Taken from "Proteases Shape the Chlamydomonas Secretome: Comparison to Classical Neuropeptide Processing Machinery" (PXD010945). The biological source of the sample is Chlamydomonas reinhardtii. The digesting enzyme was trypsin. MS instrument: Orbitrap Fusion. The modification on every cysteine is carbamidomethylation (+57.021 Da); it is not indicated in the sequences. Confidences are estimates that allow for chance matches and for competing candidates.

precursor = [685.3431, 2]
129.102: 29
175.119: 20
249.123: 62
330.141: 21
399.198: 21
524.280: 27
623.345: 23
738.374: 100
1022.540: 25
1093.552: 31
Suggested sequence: EFAGNIDVYVSR
Match probability: 99%
Mods: none | Formula: C61H92N16O20 | Calculated monoisotopic mass: 1368.6674 Da | Mass error: +3.1 ppm | Share of listed intensity explained: 86% | Backbone bonds with an ion: 6 of 11 | From protein: glutathione-disulfide reductase (CHLRE_06g262100v5, A0A2K3DMT3) | Position in protein: 392-403 | Measured neutral mass: 1368.672 Da | Stretches of unproven order: E1-F2, G4-I6, Y9-S11
Marked peaks: y6+ = 738.37, a2+ = 249.12, y10+ = 1093.55, y4+ = 524.28, y9+ = 1022.54, y5+ = 623.35, b3-H2O+ = 330.14, y1+ = 175.12